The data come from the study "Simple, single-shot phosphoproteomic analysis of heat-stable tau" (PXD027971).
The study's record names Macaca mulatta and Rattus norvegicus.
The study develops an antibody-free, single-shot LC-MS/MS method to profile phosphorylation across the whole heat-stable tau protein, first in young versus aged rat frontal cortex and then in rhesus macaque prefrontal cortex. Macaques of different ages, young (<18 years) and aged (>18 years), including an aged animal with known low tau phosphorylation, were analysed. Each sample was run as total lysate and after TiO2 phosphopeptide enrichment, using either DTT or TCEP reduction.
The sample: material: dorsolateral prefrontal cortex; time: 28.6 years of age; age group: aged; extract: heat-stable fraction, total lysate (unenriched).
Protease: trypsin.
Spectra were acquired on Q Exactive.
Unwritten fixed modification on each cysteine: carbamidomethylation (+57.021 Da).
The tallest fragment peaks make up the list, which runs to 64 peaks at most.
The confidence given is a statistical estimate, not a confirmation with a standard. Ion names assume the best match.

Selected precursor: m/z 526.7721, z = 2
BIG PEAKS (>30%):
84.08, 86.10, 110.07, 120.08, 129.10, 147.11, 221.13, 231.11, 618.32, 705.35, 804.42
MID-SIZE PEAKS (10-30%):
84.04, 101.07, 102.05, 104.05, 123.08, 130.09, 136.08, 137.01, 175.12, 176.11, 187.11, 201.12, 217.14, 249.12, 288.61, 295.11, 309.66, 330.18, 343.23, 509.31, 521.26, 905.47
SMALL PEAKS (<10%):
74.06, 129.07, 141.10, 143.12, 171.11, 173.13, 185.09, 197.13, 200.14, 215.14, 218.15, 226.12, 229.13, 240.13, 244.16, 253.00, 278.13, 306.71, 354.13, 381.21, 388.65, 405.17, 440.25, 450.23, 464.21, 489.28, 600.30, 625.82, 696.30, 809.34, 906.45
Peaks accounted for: 175.12 (y1+); 450.23 (y4+); 521.26 (y5+); 618.32 (y6+); 309.66 (y6++); 705.35 (y7+); 804.42 (y8+); 905.47 (y9+); 249.12 (b2+); 231.11 (b2-H2O+); 330.18 (b3-H2O+); 221.13 (a2+); 74.06 (T immonium); 120.08 (F immonium)
Peptide: FTVSPASTSR (0.99)
Mass error: -0.2 ppm
Explained intensity: 36%
Bond coverage: 7 of 9
Measured neutral mass: 1051.530 Da